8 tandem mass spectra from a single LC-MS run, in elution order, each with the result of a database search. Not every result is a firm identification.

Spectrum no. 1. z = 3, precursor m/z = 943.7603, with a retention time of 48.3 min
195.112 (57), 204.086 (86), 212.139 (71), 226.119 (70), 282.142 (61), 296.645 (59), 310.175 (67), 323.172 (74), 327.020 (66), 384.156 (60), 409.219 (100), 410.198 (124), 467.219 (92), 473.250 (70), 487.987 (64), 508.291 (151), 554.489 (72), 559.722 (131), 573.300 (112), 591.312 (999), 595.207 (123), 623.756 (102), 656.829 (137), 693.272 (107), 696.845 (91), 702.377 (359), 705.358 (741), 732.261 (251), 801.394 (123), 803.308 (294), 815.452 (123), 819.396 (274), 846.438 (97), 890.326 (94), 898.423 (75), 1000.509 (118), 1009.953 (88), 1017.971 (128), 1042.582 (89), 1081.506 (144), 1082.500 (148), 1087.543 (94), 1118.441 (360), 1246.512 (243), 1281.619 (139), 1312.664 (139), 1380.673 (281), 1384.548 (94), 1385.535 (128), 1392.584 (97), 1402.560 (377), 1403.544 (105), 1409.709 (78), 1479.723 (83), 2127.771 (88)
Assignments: 195.112 -> int(PP), 226.119 -> int(PQ), 310.175 -> y2, 323.172 -> int(PPQ), 409.219 -> int(HASL), 559.722 -> b10++, 573.300 -> y5-H2O, 591.312 -> y5, 595.207 -> b5, 623.756 -> b11++, 656.829 -> y13++, 696.845 -> y14-NH3++, 705.358 -> y14++, 732.261 -> b6, 803.308 -> b7, 846.438 -> y8, 890.326 -> b8, 1000.509 -> y10, 1087.543 -> y11, 1118.441 -> b10, 1246.512 -> b11, 1312.664 -> y13, 1402.560 -> b13-H2O, 1403.544 -> b13-NH3, 1409.709 -> y14, 1479.723 -> y15-NH3
Interpretation: C(+39.99)WGAHHASLDQSSPPQSGPPGTPPSYK
Confidence in the match: more likely than not

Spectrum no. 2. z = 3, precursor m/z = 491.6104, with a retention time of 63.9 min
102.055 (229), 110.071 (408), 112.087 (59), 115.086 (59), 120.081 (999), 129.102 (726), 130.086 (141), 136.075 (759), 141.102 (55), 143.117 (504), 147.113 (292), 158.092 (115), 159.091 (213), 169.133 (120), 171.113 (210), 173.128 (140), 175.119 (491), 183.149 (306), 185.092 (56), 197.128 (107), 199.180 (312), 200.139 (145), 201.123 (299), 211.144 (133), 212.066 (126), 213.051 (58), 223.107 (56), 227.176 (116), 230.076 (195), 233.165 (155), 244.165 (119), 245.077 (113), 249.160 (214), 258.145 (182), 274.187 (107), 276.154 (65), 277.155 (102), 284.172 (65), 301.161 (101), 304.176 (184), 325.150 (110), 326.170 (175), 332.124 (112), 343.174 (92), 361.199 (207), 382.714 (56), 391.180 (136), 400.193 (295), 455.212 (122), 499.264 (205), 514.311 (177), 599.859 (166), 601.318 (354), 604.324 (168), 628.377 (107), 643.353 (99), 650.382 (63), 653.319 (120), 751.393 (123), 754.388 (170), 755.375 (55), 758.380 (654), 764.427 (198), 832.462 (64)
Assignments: 110.071 -> H immonium, 120.081 -> F immonium, 129.102 -> a1, 130.086 -> y1-NH3, 147.113 -> y1, 159.091 -> W immonium, 284.172 -> y2, 343.174 -> b2, 382.714 -> y6++, 400.193 -> b3, 499.264 -> b4, 764.427 -> y6
Interpretation: (+57.02)-VWGVPIPVFHHK
Confidence in the match: about even

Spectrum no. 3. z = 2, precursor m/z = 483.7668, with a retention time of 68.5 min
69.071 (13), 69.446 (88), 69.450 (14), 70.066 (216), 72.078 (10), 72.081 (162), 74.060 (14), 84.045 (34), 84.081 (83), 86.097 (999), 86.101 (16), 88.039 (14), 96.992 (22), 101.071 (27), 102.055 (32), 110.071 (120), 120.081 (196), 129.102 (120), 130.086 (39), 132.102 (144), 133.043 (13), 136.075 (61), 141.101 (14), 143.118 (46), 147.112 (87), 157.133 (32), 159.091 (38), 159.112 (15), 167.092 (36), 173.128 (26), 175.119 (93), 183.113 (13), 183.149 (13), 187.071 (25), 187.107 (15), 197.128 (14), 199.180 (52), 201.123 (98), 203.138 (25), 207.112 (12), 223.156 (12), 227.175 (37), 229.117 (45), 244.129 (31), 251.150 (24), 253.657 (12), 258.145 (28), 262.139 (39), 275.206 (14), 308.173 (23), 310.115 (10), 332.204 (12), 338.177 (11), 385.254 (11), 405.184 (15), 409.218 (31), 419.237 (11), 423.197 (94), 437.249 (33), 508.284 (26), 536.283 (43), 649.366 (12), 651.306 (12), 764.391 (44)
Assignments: 86.097 -> L/I immonium, 88.039 -> D immonium, 110.071 -> H immonium, 132.102 -> y1, 187.071 -> int(DA), 199.180 -> int(IL-CO), 201.123 -> a2, 203.138 -> y2, 227.175 -> int(IL), 229.117 -> b2, 308.173 -> int(H(+57.02)I), 310.115 -> int(DH(+57.02)), 405.184 -> b3-H2O, 409.218 -> b7-H2O++, 423.197 -> b3, 508.284 -> a4, 536.283 -> b4, 649.366 -> b5, 764.391 -> b6
Interpretation: IDH(+57.02)ILDAL
Confidence in the match: about even
Could also be: (+57.02)-IDHILDAL - less likely
Positional isomers that this scan does not fully resolve.

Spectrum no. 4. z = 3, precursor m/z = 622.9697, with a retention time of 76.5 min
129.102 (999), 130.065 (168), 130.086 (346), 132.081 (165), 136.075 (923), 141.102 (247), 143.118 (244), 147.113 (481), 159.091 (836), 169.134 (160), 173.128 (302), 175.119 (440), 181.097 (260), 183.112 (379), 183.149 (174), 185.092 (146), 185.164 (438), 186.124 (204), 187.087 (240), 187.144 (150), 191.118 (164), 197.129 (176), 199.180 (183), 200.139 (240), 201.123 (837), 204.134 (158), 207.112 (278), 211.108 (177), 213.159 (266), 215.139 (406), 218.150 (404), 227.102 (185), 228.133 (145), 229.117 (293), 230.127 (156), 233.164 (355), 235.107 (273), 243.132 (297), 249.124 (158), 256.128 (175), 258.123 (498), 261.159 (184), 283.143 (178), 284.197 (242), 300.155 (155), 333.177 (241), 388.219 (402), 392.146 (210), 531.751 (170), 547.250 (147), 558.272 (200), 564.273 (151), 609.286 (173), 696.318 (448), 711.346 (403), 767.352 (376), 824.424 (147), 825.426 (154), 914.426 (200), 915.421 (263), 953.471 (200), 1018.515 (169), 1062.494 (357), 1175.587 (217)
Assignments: 129.102 -> y1-H2O, 130.086 -> y1-NH3, 136.075 -> Y immonium, 147.113 -> y1, 200.139 -> y2-H2O, 201.123 -> y2-NH3, 218.150 -> y2, 256.128 -> b2-NH3, 333.177 -> y3, 392.146 -> int(FED), 547.250 -> b5-NH3, 564.273 -> b5, 609.286 -> y5, 696.318 -> y6, 711.346 -> b6, 767.352 -> y7, 824.424 -> b7, 825.426 -> b7 13C, 914.426 -> y8, 953.471 -> b8
Interpretation: (+57.02)-SKGYAFIEFASFEDAK
Confidence in the match: more likely than not

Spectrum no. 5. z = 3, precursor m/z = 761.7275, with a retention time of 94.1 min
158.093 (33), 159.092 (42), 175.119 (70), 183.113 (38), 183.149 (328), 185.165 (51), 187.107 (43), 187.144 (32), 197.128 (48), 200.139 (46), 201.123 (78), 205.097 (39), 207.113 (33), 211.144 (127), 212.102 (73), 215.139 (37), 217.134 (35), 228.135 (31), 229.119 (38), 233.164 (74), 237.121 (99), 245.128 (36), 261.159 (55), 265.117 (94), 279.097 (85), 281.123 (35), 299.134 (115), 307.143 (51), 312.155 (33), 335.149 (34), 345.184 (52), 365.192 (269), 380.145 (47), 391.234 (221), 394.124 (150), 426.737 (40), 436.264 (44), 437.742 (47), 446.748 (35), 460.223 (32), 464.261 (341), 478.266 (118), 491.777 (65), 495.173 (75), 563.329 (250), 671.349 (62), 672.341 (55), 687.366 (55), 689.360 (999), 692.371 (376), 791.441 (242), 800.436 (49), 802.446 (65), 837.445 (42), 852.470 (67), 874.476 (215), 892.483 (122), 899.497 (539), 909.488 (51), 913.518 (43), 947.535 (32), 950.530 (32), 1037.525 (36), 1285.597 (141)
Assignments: 183.113 -> int(VT-H2O), 183.149 -> int(PI-CO), 197.128 -> int(VP), 200.139 -> a2, 201.123 -> int(VT), 211.144 -> int(PI), 212.102 -> int(PN), 217.134 -> int(PF-CO), 228.135 -> b2, 229.119 -> int(VE), 237.121 -> int(TY-CO), 245.128 -> int(PF), 265.117 -> int(TY), 279.097 -> int(YD), 281.123 -> int(PNS-H2O), 299.134 -> int(PNS), 312.155 -> int(DVP), 345.184 -> y6++, 365.192 -> b3, 380.145 -> int(TYD), 391.234 -> y3, 394.124 -> int(YDD), 436.264 -> a4, 437.742 -> b8-H2O++, 446.748 -> b8++, 464.261 -> b4, 478.266 -> y4, 495.173 -> int(TYDD), 563.329 -> b5, 671.349 -> y6-H2O, 689.360 -> y6, 692.371 -> b6, 791.441 -> b7, 802.446 -> y7, 874.476 -> b8-H2O, 892.483 -> b8, 899.497 -> y8, 1285.597 -> b11
Interpretation: (+57.02)-GLHVVEVTYDDVPIPNSPFK
Confidence in the match: more likely than not

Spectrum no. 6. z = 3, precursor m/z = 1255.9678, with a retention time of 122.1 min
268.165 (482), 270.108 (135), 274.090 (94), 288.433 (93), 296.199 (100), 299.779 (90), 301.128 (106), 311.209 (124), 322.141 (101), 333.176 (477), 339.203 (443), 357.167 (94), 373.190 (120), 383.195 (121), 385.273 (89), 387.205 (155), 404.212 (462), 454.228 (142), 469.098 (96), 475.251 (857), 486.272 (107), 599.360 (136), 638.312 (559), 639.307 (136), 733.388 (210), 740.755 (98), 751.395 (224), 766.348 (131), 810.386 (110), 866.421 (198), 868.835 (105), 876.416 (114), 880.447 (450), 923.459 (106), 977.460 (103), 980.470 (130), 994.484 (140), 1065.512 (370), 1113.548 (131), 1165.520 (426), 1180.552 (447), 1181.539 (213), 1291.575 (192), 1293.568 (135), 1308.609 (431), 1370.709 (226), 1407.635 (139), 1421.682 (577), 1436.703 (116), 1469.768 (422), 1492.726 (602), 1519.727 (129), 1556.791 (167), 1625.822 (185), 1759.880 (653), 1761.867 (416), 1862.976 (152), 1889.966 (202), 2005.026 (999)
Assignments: 268.165 -> int(PGL), 270.108 -> int(DPG), 322.141 -> int(SSF), 333.176 -> y3, 339.203 -> int(PGLA), 373.190 -> int(LVC(+57.02)), 387.205 -> int(C(+57.02)LL), 404.212 -> y4, 475.251 -> y5, 486.272 -> b4, 599.360 -> b5, 638.312 -> y6, 733.388 -> y7-H2O, 751.395 -> y7, 866.421 -> y8, 880.447 -> y17++, 977.460 -> y9-NH3, 994.484 -> y9, 1065.512 -> y10, 1180.552 -> y11, 1291.575 -> y12-NH3, 1308.609 -> y12, 1370.709 -> b12, 1421.682 -> y13, 1469.768 -> b13, 1492.726 -> y14, 1556.791 -> b14, 1625.822 -> b15-H2O, 1759.880 -> y17, 1889.966 -> b17, 2005.026 -> b18
Interpretation: ILVC(+57.02)LLQGSRDDVSSFVDPGLALQDAQDLYAAGEK isolated at M+2
Confidence in the match: almost certain
Modified residues: carbamidomethylation on C4; Formula: C164H263N43O56S; Share of listed intensity explained: 73%; Taxon: Homo sapiens

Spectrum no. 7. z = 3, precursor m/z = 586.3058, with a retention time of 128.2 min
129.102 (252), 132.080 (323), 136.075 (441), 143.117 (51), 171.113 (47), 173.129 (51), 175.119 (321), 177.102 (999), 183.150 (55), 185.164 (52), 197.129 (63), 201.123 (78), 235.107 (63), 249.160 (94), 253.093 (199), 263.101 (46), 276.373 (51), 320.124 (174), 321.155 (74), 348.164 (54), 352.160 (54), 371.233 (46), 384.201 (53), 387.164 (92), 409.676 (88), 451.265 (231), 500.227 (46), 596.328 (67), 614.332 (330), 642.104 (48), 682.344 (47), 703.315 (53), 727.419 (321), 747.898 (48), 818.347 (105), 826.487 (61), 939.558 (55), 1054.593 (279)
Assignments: 136.075 -> Y immonium, 175.119 -> y1, 177.102 -> a1, 235.107 -> int(DF-CO), 253.093 -> int(HD), 263.101 -> int(DF), 320.124 -> b2, 321.155 -> y2-NH3, 352.160 -> b5++, 384.201 -> int(FVH), 409.676 -> b6++, 451.265 -> y3, 596.328 -> y9++, 614.332 -> y4, 703.315 -> b5, 727.419 -> y5, 818.347 -> b6, 826.487 -> y6, 939.558 -> y7, 1054.593 -> y8
Interpretation: (+57.02)-FDFVHDLVLYLYR
Confidence in the match: more likely than not

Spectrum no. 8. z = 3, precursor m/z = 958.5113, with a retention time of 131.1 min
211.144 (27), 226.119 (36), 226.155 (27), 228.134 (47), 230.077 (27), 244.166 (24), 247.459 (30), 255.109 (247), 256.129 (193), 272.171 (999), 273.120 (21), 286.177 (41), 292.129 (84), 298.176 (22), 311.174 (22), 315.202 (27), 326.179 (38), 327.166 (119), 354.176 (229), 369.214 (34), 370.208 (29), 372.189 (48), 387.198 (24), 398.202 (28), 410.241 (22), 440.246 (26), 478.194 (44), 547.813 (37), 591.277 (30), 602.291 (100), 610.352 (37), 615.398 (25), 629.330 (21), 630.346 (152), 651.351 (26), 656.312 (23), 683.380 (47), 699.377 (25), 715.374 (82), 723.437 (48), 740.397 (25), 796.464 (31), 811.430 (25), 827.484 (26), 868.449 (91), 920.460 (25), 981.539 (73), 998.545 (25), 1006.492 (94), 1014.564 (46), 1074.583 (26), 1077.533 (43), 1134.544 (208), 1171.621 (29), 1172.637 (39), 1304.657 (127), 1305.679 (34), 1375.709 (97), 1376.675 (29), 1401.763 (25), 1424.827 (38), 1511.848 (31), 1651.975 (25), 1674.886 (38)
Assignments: 228.134 -> int(GLG), 255.109 -> b3-H2O, 272.171 -> y2, 273.120 -> b3, 292.129 -> int(YQ), 298.176 -> int(PSL), 354.176 -> b4-H2O, 369.214 -> int(PSLA), 372.189 -> b4, 387.198 -> y3, 602.291 -> y5, 651.351 -> b7-H2O, 715.374 -> y6, 740.397 -> b8, 811.430 -> b9, 868.449 -> b10, 981.539 -> b11, 1006.492 -> y8, 1077.533 -> y9, 1134.544 -> y10, 1304.657 -> y12, 1375.709 -> y13
Interpretation: (+57.02)-AGSVPSLAAGLLFGSLAGLGAYQLSQDPR
Confidence in the match: more likely than not

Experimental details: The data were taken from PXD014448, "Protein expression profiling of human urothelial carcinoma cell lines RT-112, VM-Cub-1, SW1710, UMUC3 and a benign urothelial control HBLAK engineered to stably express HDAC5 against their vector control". Taxon: Homo sapiens. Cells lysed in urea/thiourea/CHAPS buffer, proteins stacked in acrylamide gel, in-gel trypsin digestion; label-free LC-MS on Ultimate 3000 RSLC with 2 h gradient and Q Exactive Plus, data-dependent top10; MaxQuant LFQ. The sample: strain: RT-112; material: cultured cells; genotype: HDAC5 overexpression (lentiviral); health: urothelial carcinoma; medium: DMEM GlutaMAX with 10% fetal calf serum. Protease: trypsin. Fragment ions were generated by HCD.